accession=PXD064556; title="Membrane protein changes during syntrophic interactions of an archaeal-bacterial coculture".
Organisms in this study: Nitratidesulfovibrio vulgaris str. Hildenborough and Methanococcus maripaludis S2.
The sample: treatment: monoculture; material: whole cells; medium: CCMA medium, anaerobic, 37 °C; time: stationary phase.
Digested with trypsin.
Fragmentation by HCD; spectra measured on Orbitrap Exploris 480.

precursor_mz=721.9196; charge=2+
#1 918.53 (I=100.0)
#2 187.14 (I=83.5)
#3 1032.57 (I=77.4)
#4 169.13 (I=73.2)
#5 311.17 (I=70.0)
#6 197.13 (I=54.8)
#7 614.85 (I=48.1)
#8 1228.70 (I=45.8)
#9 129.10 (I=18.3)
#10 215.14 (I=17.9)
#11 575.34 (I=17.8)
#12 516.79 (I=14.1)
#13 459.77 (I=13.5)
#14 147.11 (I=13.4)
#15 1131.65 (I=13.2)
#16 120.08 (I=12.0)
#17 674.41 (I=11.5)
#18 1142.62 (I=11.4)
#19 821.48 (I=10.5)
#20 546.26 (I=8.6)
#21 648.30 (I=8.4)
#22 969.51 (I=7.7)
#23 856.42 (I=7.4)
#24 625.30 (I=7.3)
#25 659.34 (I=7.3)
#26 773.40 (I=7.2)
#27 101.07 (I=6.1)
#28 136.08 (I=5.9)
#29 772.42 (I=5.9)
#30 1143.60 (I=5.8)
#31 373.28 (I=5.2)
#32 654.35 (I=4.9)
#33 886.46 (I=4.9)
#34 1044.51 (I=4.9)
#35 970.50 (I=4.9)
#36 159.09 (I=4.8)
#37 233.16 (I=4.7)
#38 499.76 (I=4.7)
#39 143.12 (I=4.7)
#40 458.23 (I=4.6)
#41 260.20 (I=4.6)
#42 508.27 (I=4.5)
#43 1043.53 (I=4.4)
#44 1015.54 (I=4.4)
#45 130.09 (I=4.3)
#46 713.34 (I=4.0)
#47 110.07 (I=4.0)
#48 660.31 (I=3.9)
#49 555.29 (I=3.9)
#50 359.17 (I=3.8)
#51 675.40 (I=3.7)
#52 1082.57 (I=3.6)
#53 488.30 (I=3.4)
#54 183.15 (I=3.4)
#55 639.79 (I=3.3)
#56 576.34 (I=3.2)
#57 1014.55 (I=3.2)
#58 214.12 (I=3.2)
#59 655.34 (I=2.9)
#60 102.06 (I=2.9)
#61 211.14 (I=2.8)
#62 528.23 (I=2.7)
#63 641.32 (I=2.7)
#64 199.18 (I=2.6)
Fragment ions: 120.08 -> imm F, 129.10 -> y1-H2O+, 130.09 -> y1-NH3+, 147.11 -> y1+, 183.15 -> internal IP-CO, 187.14 -> a2+, 197.13 -> b2-H2O+, 211.14 -> internal IP, 214.12 -> internal VN, 215.14 -> b2+, 260.20 -> y2+, 311.17 -> internal PVN, 359.17 -> internal NPF, 373.28 -> y3+, 459.77 -> y8++, 508.27 -> b5-NH3+, 516.79 -> y9++, 546.26 -> internal PFVSD, 575.34 -> y5+, 614.85 -> y11++, 659.34 -> internal PFVSDI, 674.41 -> y6+, 821.48 -> y7+, 918.53 -> y8+, 1032.57 -> y9+, 1131.65 -> y10+, 1228.70 -> y11+
First choice: TIPVNPFVSDIIK - almost certain, 99%
Elemental formula: C68H111N15O19; Precursor error: +4.6 ppm; Bond coverage: 10 of 12; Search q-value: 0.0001; Precursor neutral mass: 1441.825 Da